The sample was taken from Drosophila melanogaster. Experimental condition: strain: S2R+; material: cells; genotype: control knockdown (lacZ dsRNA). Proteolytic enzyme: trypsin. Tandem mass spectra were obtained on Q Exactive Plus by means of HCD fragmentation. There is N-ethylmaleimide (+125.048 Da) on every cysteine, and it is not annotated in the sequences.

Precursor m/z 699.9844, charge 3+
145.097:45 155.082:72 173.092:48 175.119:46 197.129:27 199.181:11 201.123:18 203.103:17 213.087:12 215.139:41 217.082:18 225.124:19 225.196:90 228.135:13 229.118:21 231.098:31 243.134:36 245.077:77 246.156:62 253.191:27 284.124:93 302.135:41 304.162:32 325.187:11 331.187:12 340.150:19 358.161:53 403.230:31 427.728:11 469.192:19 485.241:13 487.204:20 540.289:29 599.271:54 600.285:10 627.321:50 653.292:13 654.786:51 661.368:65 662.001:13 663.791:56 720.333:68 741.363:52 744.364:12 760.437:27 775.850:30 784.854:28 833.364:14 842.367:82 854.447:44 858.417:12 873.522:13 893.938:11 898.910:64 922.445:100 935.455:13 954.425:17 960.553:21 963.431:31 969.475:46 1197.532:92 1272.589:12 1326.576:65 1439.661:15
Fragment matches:
145.10	a2
155.08	b2-H2O
173.09	b2
175.12	y1
201.12	LD-CO internal
203.10	TE-CO internal
213.09	TE-H2O internal
215.14	EL-CO internal
217.08	DE-CO internal
225.12	EL-H2O internal
228.14	LN internal
229.12	LD internal
231.10	TE internal
243.13	EL internal
245.08	DE internal
284.12	b3-H2O
302.14	b3
304.16	y2
340.15	ELD-H2O internal
358.16	ELD internal
403.23	y3
427.73	y7^2
485.24	y8^2
487.20	ELDE internal
540.29	y4
599.27	y9^2
627.32	y5
654.79	y10-H2O^2
663.79	y10^2
720.33	y11^2
741.36	y6
775.85	y12-H2O^2
784.85	y12^2
833.36	y13-H2O^2
842.37	y13^2
854.45	y7
898.91	y14^2
954.43	y15-H2O^2
963.43	y15^2
969.48	y8
1197.53	y9
1326.58	y10
1439.66	y11
Ranked matches:
* ATELDELECDLNSHVER (0.99)
Monoisotopic mass: 2096.9321 Da | Precursor error: -0.3 ppm | Explained intensity: 75% | Protein: Protein lava lamp (lva, Q8MSS1) | Protein's organism: Drosophila melanogaster